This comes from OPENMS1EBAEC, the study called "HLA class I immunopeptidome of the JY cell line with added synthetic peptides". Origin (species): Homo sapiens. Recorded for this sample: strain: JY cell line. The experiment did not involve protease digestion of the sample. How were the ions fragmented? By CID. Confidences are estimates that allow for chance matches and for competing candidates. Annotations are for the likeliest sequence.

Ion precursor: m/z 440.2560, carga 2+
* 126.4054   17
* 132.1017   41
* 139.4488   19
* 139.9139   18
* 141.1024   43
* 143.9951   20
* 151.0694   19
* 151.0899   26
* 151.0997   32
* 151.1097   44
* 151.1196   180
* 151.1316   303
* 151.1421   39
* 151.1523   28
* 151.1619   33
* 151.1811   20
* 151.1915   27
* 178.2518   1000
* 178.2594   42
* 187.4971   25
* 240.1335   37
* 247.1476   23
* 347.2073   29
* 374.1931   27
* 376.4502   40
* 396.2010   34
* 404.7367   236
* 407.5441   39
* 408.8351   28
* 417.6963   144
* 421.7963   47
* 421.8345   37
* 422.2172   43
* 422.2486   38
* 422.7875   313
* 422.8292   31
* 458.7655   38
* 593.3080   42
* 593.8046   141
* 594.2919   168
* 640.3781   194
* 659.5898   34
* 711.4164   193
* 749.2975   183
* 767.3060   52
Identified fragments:
ion	m/z
y1	132.1017
y6	640.3781
y7	711.4164
y8++	404.7367
b3	240.1335
y7-H2O++	347.2073
a2	141.1024
Best hit: APASRPPAL
Estimated confidence: 0.95
Modifications: none | Chemical formula: C39H66N12O11 | Error: +0.1 ppm | Share of listed intensity explained: 19% | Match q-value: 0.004 | Protein: VPS10 domain-containing receptor SorCS3 (SORCS3, Q9UPU3) | Protein positions: 48-56 | Organism: Homo sapiens | Residues whose order the peaks leave open: S4-A8